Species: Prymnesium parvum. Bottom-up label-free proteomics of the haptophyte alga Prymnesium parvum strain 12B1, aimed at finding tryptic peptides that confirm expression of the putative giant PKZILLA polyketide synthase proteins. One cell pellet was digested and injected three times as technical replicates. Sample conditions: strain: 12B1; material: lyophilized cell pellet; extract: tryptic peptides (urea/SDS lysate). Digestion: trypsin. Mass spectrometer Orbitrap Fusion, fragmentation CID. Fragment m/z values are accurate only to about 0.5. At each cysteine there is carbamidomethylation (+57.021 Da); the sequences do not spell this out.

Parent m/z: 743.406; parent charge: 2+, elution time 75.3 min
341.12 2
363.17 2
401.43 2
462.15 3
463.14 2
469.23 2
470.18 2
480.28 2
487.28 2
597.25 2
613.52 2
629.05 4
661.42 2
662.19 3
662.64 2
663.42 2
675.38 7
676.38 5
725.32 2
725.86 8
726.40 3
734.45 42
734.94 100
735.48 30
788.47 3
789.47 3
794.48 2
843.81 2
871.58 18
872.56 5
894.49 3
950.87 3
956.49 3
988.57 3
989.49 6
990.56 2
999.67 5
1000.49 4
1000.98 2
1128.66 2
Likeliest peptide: QTGAEKPLMEILR
How sure: confident, 99%
PTMs: none; Share of listed intensity explained: 31%; Cleavages seen: 7 of 12; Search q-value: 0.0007; Protein: Uncharacterized protein (AB1Y20_005533, A0AB34J6U4); Location: 147-159; Residues the ladder does not order: Q1-T2, G3-A4, P7-L8, I11-R13
Peak labels:
734.45  precursor-H2O++
871.58  y7
872.56  y7 isotope
999.67  y8
629.05  y11++
956.49  b9
341.12  b4-NH3
661.42  y5
1128.66  y9
401.43  y3
487.28  b5
470.18  b5-NH3
469.23  b5-H2O
597.25  b6-H2O